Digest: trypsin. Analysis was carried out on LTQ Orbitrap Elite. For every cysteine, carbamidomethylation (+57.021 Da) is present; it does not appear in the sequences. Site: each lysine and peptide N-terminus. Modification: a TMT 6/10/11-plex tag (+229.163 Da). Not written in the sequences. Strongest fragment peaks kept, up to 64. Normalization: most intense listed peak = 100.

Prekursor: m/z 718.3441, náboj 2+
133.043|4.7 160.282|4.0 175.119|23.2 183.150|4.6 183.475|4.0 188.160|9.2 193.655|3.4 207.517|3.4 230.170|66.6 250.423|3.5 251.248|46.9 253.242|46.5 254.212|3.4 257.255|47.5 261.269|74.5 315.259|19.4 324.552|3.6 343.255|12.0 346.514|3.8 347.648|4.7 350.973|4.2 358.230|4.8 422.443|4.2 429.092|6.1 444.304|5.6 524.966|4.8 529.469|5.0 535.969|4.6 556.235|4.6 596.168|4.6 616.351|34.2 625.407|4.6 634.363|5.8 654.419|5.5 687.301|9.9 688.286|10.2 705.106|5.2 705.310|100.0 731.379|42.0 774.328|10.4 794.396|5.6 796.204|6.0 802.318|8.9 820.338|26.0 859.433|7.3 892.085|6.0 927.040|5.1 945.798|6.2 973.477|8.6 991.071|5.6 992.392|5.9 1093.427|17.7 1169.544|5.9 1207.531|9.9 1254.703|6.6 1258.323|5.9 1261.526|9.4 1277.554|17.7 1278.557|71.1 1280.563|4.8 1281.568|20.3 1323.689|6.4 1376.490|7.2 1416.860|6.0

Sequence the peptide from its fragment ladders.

Given a precursor m/z of 718.3441 and a charge of 2+, the neutral mass equals 1434.674 Da.

y ladder from the C-terminus, baseline water + proton = 19.018:
y1 175.119: +156.101 = R
y(n) 705.310: +530.191 = a gap (residues unknown)
y(n) 820.338: +115.028 = maybe D
y(n) 992.392: +172.054 = a gap, perhaps D + G
y(n) 1093.427: +101.035 = T
The gap from the last y ion to the whole peptide (MH+) is 342.25, which corresponds to L/I with the terminal +229.16

The b ions, taken from the N-terminus, build up from a proton (1.007):
b1 343.255: +342.248 = L/I with the terminal +229.16
b2 444.304: +101.049 = T
b4 616.351: +172.047 = a gap, perhaps D + G
b5 731.379: +115.028 = maybe D
b6 859.433: +128.054 = Q
b7 973.477: +114.044 = N
The gap from the last b ion to the whole peptide (MH+, less water) is 444.19, which corresponds to a gap (residues unknown)

Between the cleavages of b 973.477 and y 175.119, by the precursor mass: 288.09 = a gap, perhaps C(+57.02) + Q

Partial sequence: LT<172.047><115.028>QN<288.09>R. L stands for leucine or isoleucine, which have the same mass.

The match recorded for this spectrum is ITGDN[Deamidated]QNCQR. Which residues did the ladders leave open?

Gap 172.047 -> GD (172.048)
Gap 115.028 -> N[Deamidated] (115.027)
Gap 288.09 -> C[Carbamidomethyl]Q (288.089)
Total: 1434.672 Da calculated, 1434.674 Da from the precursor.

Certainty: 0.99
Fragment annotation: y_1 at 175.119, y_5 at 705.310, y_6 at 820.338, y_8 at 992.392, y_9 at 1093.427, b_1 at 343.255, b_2 at 444.304, b_4 at 616.351, b_5 at 731.379, b_6 at 859.433, b_7 at 973.477, y_5-NH3 at 688.286, a_1 at 315.259, immonium C(cam) at 133.043, intact tag at 230.170